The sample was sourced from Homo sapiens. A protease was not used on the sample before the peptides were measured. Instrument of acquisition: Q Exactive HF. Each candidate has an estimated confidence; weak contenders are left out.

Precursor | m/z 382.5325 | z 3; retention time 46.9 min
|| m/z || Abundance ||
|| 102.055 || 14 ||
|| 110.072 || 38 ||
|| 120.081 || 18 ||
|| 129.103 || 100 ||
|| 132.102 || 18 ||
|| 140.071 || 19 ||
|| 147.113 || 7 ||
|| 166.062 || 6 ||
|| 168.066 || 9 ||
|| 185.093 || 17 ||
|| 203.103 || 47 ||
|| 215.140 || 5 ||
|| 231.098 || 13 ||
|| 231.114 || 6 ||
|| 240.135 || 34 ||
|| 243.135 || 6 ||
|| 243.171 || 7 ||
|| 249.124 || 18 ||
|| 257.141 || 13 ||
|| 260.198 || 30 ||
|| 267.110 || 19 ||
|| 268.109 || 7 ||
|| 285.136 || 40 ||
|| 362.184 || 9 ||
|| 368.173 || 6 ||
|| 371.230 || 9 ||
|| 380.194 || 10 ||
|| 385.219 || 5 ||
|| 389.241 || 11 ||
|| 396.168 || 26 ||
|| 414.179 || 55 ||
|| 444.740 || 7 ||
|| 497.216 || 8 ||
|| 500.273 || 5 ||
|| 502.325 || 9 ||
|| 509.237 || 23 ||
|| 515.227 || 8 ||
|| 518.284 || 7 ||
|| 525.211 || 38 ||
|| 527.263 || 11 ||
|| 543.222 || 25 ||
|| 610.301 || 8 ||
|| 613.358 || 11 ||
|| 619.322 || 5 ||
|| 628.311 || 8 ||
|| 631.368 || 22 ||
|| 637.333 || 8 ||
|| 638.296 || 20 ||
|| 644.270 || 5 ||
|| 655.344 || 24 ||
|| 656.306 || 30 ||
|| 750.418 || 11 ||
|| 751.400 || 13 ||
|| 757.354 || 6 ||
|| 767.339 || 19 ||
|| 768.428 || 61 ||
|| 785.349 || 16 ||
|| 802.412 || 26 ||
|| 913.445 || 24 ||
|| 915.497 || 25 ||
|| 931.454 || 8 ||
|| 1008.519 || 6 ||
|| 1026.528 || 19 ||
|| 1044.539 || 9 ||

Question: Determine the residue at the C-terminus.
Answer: Leucine or isoleucine [L/I].

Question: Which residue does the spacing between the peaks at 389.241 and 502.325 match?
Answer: The step is 113.084; leucine or isoleucine (L/I) has residue mass 113.084 and matches it.

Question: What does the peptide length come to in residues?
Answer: A total of 9 residues.

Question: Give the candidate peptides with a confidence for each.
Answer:
1. TEFHELEKI (prob. 99%)

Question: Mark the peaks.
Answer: 132.102 is y1, 260.198 is y2, 389.241 is y3, 502.325 is y4, 631.368 is y5, 768.428 is y6, 915.497 is y7, 1044.539 is y8, 231.098 is b2, 515.227 is b4, 644.270 is b5, 757.354 is b6, 243.171 is y2-NH3, 371.230 is y3-H2O, 613.358 is y5-H2O, 750.418 is y6-H2O, 751.400 is y6-NH3, 1026.528 is y8-H2O, 497.216 is b4-H2O, 203.103 is a2, 362.184 is internal-HEL-H2O, 380.194 is internal-HEL, 396.168 is internal-EFH-H2O, 414.179 is internal-EFH, 500.273 is internal-ELEK, 509.237 is internal-HELE, 527.263 is internal-FHEL, 543.222 is internal-EFHE, 102.055 is E immonium, 110.072 is H immonium, 120.081 is F immonium

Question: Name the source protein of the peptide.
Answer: Wee1-like protein kinase (WEE1, P30291), residues 297 to 305.